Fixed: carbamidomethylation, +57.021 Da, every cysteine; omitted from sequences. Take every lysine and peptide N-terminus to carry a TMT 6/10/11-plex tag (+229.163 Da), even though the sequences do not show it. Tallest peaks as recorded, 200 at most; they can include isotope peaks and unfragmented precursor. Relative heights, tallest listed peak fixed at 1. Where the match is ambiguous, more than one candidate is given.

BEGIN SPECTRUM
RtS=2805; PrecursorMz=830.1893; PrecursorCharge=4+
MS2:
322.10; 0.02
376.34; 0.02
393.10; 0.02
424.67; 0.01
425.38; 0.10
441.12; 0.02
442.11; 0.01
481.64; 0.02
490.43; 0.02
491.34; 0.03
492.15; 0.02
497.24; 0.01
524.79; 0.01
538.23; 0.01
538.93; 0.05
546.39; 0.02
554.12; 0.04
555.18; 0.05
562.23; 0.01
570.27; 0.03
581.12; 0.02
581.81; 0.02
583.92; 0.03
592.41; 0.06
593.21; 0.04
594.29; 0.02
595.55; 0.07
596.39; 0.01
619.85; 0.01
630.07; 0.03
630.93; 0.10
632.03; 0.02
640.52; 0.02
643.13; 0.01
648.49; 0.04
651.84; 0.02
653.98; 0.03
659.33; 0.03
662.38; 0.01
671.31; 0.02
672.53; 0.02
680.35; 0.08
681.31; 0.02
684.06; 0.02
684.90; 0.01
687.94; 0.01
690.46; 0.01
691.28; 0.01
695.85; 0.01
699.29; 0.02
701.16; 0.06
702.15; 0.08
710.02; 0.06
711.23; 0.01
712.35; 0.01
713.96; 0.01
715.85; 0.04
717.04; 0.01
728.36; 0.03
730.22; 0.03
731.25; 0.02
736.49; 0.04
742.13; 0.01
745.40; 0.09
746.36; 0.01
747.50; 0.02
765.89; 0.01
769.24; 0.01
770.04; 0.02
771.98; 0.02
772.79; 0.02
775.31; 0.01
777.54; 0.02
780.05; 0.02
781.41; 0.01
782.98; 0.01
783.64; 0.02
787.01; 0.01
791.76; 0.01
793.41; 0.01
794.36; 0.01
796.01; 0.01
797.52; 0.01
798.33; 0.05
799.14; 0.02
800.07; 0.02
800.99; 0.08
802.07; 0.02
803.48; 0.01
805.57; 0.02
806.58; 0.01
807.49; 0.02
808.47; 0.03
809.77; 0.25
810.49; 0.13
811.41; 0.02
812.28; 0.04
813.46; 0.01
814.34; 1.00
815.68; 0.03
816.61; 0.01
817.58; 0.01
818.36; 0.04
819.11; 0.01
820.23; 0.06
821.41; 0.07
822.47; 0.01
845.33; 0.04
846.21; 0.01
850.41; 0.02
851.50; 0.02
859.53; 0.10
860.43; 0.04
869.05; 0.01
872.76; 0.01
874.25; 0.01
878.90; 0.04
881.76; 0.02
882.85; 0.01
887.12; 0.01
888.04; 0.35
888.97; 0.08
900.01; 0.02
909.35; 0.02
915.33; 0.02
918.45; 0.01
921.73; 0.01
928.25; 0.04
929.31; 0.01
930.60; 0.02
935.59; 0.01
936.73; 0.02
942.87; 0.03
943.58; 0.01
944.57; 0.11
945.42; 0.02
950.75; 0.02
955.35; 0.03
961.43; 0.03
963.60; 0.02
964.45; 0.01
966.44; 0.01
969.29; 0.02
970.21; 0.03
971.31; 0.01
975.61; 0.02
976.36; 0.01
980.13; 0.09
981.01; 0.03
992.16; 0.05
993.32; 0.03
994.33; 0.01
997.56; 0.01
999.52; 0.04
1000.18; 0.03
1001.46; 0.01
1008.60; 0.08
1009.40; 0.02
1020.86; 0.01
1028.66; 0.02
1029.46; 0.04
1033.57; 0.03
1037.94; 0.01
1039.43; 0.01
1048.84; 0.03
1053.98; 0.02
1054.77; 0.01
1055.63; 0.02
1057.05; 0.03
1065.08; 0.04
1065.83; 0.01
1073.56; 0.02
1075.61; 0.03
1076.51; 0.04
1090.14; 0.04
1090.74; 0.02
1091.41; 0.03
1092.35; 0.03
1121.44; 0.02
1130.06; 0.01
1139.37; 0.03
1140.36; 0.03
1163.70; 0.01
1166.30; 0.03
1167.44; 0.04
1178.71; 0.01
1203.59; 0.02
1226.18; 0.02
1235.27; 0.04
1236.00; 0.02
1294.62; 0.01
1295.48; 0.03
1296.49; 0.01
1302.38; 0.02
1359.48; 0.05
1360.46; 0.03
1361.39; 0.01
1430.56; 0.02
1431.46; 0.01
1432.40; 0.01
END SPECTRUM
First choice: FKDLNLAGTAEVGLAGYFM[Oxidation]DHTVAFR
Estimated confidence: 90%
Other candidates: nothing close
Elemental formula: C146[13C]8H235N35[15N]2O42S; Calculated mass: 3316.7320 Da; Cleavages seen: 12 of 25; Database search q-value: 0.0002; Protein's organism: Homo sapiens; Precursor neutral mass: 3316.728 Da; Order not shown by the fragments: F1-D3, L4-N5, L6-A7, G8-A10, Y17-M19, D20-A24, F25-R26
Explained peaks: [(322.10, "y(2)"), (845.33, "y(7)"), (1430.56, "y(12)"), (425.38, "b(3)^2"), (1076.51, "b(5)"), (630.93, "b(7)^2"), (745.40, "b(10)^2"), (809.77, "b(11)^2"), (859.53, "b(12)^2"), (888.04, "b(13)^2"), (980.13, "b(15)^2"), (1008.60, "b(16)^2"), (944.57, "b(14)^2 or b(4)-H2O"), (846.21, "y(7) 13C"), (1431.46, "y(12) 13C")]

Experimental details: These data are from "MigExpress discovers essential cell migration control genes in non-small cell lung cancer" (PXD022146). Taxon: Homo sapiens. Recorded for this sample: material: cultured cells (cell lysate); medium: RPMI with 10% FBS. Digestion protease: trypsin. How were the spectra acquired? On Orbitrap Fusion Lumos, using CID. Fragments were measured at unit resolution, so match them within 0.5 m/z.